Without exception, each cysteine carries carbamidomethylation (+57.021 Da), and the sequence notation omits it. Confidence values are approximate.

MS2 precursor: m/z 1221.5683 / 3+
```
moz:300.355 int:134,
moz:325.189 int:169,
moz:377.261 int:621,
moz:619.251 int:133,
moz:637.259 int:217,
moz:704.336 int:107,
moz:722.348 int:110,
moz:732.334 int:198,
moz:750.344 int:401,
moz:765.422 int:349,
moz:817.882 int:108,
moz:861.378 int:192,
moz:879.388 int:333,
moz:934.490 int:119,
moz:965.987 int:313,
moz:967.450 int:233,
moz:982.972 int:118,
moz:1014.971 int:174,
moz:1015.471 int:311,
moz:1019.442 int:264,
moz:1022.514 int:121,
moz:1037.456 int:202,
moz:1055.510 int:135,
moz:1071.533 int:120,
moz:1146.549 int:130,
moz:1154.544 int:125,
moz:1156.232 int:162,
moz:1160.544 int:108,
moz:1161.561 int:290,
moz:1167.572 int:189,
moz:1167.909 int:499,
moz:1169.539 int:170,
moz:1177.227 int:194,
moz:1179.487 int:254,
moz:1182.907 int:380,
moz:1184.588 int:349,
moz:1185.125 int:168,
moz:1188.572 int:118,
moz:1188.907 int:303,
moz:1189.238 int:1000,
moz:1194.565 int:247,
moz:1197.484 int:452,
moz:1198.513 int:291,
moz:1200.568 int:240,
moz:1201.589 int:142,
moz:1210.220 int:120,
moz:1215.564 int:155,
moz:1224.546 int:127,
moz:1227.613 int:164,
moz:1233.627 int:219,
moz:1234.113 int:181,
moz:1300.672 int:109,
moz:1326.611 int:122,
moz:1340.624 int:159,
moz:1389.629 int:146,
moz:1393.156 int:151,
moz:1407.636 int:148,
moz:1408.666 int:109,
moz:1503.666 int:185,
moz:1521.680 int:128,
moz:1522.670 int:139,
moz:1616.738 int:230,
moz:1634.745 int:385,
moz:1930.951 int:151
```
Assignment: EGPTDHLESACPLNLPLQNNHTAADM(+15.99)YLS(+79.97)PVR(+6.02), probability 0.90
Molecular formula: C146[13C]6H239N44O55PS2
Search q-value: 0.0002
Taxon: Homo sapiens
Observed mass: 3661.683 Da
Residues the ladder does not order: E1-H6, S9-A10, P12-L13, P16-H21, A23-D25, M26-Y27, L28-S29, P30-R32
What each peak is:
```
moz:300.355 int:134 id:unknown,
moz:325.189 int:169 id:internal PLN,
moz:377.261 int:621 id:y3,
moz:619.251 int:133 id:b6-H2O,
moz:637.259 int:217 id:b6,
moz:704.336 int:107 id:unknown,
moz:722.348 int:110 id:a7,
moz:732.334 int:198 id:b7-H2O,
moz:750.344 int:401 id:b7,
moz:765.422 int:349 id:unknown,
moz:817.882 int:108 id:b15++,
moz:861.378 int:192 id:b8-H2O,
moz:879.388 int:333 id:b8,
moz:934.490 int:119 id:unknown,
moz:965.987 int:313 id:y17-H3PO4++,
moz:967.450 int:233 id:y7,
moz:982.972 int:118 id:y17-CH4SO++,
moz:1014.971 int:174 id:y17++,
moz:1015.471 int:311 id:y17++ isotope,
moz:1019.442 int:264 id:b10-H2O,
moz:1022.514 int:121 id:y18-H3PO4++,
moz:1037.456 int:202 id:b10,
moz:1055.510 int:135 id:unknown,
moz:1071.533 int:120 id:unknown,
moz:1146.549 int:130 id:unknown,
moz:1154.544 int:125 id:unknown,
moz:1156.232 int:162 id:unknown,
moz:1160.544 int:108 id:b21-H2O++,
moz:1161.561 int:290 id:unknown,
moz:1167.572 int:189 id:unknown,
moz:1167.909 int:499 id:unknown,
moz:1169.539 int:170 id:b21++,
moz:1177.227 int:194 id:unknown,
moz:1179.487 int:254 id:b11-H2O,
moz:1182.907 int:380 id:unknown,
moz:1184.588 int:349 id:unknown,
moz:1185.125 int:168 id:unknown,
moz:1188.572 int:118 id:unknown,
moz:1188.907 int:303 id:p-H3PO4+++,
moz:1189.238 int:1000 id:p-H3PO4+++ isotope,
moz:1194.565 int:247 id:unknown,
moz:1197.484 int:452 id:b11,
moz:1198.513 int:291 id:unknown,
moz:1200.568 int:240 id:unknown,
moz:1201.589 int:142 id:unknown,
moz:1210.220 int:120 id:unknown,
moz:1215.564 int:155 id:p-H2O+++,
moz:1224.546 int:127 id:y10,
moz:1227.613 int:164 id:y11-H3PO4,
moz:1233.627 int:219 id:unknown,
moz:1234.113 int:181 id:unknown,
moz:1300.672 int:109 id:unknown,
moz:1326.611 int:122 id:unknown,
moz:1340.624 int:159 id:y23-NH3++,
moz:1389.629 int:146 id:b13-H2O,
moz:1393.156 int:151 id:unknown,
moz:1407.636 int:148 id:b13,
moz:1408.666 int:109 id:unknown,
moz:1503.666 int:185 id:b27++,
moz:1521.680 int:128 id:b14,
moz:1522.670 int:139 id:b14 isotope,
moz:1616.738 int:230 id:b15-H2O,
moz:1634.745 int:385 id:b15,
moz:1930.951 int:151 id:y17-H3PO4
```

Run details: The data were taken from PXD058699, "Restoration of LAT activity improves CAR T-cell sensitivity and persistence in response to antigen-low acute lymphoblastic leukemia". The sample comes from Homo sapiens. Sample details: strain: Jurkat (CD22BBz CAR clone) co-incubated with NALM6; material: cells; time: 15 min co-incubation; extract: phosphopeptides (TiO2 and Fe-NTA enrichment); fraction: high pH fraction 11. Proteolysis was carried out with trypsin. The instrument in this experiment was Q Exactive HF-X; ions were fragmented by HCD.